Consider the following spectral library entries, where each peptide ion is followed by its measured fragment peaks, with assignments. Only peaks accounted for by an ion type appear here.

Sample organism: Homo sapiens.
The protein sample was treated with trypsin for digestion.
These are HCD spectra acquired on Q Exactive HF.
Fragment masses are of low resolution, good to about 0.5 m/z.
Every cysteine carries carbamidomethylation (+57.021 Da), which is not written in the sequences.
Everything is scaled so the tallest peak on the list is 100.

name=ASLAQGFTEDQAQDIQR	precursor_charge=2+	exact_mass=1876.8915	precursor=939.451
175.17; 24% = y1+
254.17; 70% = b3-H2O+
272.18; 37% = b3+
343.29; 43% = b4+
398.20; 25% = y3-H2O+
416.43; 45% = y3+
531.36; 25% = y4+
642.45; 27% = y5-NH3+
675.35; 22% = b7+
695.38; 22% = y12-H2O++
730.46; 40% = y6+
858.32; 47% = y7+
859.43; 28% = y7+ iso1
1102.54; 33% = y9+
1203.57; 65% = y10+
1407.70; 100% = y12+
ID confidence: confident